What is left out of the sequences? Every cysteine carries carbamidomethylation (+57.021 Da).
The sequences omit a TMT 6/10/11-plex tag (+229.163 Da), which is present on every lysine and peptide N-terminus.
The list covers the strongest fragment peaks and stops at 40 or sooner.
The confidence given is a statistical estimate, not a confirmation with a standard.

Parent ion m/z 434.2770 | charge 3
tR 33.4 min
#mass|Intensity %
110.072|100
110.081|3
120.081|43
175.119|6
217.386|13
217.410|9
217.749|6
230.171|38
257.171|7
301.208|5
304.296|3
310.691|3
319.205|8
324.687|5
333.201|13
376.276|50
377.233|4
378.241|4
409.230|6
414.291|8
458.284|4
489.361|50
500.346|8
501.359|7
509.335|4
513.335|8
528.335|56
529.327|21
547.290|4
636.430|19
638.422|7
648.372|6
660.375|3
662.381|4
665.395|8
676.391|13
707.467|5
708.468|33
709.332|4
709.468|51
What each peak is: 376.276 [y1] | 489.361 [y2] | 636.430 [y3] | 301.208 [b1] | 414.291 [b2] | 528.335 [b3] | 665.395 [b4] | 333.201 [b4++] | 648.372 [b4-NH3] | 324.687 [b4-NH3++] | 110.072 [imm. H] | 120.081 [imm. F] | 230.171 [tag ion]
What it could be:
1. ALNHFLK, secure
PTMs: only the fixed ones
Elemental formula: C56[13C]8H103N13[15N]2O13
Calculated mass: 1299.8069 Da
Matched intensity: 62%
Bonds covered: 6 of 6
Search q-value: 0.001
Observed mass: 1299.809 Da

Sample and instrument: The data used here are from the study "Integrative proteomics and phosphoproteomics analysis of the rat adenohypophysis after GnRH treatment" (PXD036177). The sample comes from Rattus norvegicus. The sample: material: adenohypophysis; multiplexed conditions: negative control and GnRH (gonadorelin) treated. The digest was prepared with trypsin. The instrument in this experiment was Q Exactive HF; ions were fragmented by HCD.